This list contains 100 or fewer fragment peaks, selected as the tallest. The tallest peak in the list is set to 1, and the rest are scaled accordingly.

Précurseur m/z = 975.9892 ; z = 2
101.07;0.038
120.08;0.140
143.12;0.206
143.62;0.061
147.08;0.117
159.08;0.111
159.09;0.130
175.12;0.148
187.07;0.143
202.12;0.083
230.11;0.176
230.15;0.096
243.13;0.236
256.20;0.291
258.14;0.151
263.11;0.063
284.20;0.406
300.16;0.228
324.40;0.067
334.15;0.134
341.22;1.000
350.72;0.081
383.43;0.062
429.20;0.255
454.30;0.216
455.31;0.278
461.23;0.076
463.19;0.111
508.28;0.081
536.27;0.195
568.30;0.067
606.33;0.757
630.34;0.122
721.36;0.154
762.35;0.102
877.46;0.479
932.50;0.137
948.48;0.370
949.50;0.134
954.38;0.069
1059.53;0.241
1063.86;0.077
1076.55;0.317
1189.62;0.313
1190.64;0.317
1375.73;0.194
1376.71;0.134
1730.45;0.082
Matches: {"DALEFWLQAGVDGFQVR": "firm, 99%"}
Modifications: none; Theoretical neutral mass: 1949.9636 Da; Error: +0.1 ppm; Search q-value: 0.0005; Neutral mass: 1949.964 Da; Residues whose order the peaks leave open: D1-A2, G10-V11, G13-V16
Peak assignments: y1 +R 175.12 | y5 606.33 | y6 +D 721.36 | y8 +GV 877.46 | y9 +A 948.48 | y10 +Q 1076.55 | y11 +L 1189.62 | y12 +W 1375.73 | b2 +DA 187.07 | b3 +L 300.16 | b4 +E 429.20 | b6 +FW 762.35 | y10-17 1059.53 | a2 159.08 | int. LE 243.13 | int. FW 334.15 | immonium Q 101.07 | immonium F 120.08 | immonium W 159.09

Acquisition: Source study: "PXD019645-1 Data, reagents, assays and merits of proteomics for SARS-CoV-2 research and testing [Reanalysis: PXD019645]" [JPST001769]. Protease for the digest: trypsin. The mass spectrometer was Orbitrap Fusion Lumos.